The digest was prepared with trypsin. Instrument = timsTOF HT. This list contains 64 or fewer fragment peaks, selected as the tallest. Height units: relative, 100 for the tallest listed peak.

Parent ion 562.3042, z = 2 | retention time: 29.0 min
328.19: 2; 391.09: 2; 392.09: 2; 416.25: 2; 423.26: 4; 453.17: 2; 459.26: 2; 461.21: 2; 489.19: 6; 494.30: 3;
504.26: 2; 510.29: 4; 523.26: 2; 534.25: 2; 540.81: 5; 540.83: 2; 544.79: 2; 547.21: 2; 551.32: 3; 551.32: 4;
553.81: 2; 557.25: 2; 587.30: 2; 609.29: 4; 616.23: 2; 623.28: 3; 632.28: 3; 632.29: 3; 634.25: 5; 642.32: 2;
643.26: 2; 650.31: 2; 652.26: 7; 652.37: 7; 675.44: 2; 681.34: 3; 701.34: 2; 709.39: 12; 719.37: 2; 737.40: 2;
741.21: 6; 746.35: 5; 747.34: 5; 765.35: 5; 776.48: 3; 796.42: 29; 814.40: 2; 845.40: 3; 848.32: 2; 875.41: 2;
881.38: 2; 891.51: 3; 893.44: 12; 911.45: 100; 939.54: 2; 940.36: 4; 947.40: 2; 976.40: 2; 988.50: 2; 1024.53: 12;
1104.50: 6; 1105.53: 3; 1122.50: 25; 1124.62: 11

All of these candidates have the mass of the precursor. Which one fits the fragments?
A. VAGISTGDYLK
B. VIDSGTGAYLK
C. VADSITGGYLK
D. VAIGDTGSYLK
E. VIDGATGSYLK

Which one? B, VIDSGTGAYLK.

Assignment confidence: firm
Labelled peaks:
b3	328.19
y3	423.26
y4	494.30
y10-17^2+	504.26
y5	551.32
y6	652.37
b8	701.34
y7	709.39
y8	796.42
y9-18	893.44
y9	911.45
y10	1024.53